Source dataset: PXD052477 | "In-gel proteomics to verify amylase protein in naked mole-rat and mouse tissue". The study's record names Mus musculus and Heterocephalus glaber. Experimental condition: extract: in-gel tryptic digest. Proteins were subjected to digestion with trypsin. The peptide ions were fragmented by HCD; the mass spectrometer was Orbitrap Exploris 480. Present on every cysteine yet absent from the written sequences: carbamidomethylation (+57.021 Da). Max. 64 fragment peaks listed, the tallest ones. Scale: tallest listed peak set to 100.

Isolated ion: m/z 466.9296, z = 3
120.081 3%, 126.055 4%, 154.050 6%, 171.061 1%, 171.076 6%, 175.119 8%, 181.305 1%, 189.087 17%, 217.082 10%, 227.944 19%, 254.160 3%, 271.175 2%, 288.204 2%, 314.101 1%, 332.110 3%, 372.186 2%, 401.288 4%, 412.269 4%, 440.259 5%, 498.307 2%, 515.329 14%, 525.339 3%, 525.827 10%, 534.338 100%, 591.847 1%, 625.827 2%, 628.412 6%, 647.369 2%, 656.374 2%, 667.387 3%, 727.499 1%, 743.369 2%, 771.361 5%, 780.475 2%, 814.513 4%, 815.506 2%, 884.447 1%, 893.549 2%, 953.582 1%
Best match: SEDPRSVINLLR (0.99)
PTMs: none | Chemical formula: C59H103N19O20 | Calculated mass: 1397.7627 Da | Precursor mass error: +3.1 ppm | Backbone bonds with an ion: 9 of 11 | Precursor neutral mass: 1397.767 Da | Order not fixed by the main ion series: P4-R5, S6-V7
Fragment annotation:
y1 175.119
a2 189.087
b2 217.082
int PR 254.160
y2-17 271.175
y2 288.204
b3-18 314.101
b3 332.110
y3 401.288
int PRSV 440.259
y4-17 498.307
y4 515.329
y9-18^2+ 525.339
y9-17^2+ 525.827
y9^2+ 534.338
y10^2+ 591.847
y5 628.412
y11-18^2+ 647.369
y11^2+ 656.374
int PRSVIN 667.387
a7 743.369
b7 771.361
y7 814.513
b8 884.447
y8-17 953.582